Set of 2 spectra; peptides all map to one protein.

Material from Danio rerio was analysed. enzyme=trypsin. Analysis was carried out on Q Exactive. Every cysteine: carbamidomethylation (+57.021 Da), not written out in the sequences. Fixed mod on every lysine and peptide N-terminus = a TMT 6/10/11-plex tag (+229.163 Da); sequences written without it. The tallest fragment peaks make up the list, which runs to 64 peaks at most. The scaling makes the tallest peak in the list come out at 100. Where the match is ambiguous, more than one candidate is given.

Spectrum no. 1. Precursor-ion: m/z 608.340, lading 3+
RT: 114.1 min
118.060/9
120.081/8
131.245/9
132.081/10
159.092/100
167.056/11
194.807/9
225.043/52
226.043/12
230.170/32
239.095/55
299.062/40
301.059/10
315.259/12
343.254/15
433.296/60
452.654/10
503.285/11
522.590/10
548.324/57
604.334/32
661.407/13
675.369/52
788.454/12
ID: ICTALTSWLDGK - high
Fragment assignments: 159.092 Imm-W, 230.170 tag ion, 315.259 a1, 343.254 b1, 433.296 y2, 503.285 b2, 548.324 y3, 604.334 b3, 661.407 y4, 675.369 b4, 788.454 b5

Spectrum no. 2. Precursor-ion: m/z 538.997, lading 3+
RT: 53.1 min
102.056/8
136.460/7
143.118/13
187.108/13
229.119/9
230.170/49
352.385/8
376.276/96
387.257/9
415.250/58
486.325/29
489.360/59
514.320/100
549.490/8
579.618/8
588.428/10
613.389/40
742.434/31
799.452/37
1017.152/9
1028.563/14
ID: GQVVEGLDVIK - high
Fragment assignments: 102.056 Imm-E, 229.119 internal-VE, 230.170 tag ion, 376.276 y1, 387.257 a2, 415.250 b2, 486.325 a3, 489.360 y2, 514.320 b3, 588.428 y3, 613.389 b4, 742.434 b5, 799.452 b6

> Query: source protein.
Peptidyl-prolyl cis-trans isomerase (ppiaa, A0A8M1PHT1).

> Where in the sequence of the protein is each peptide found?
ICTALTSWLDGK (114-125), GQVVEGLDVIK (130-140).

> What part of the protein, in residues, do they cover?
Covered: 23 of 164 residues = 14%.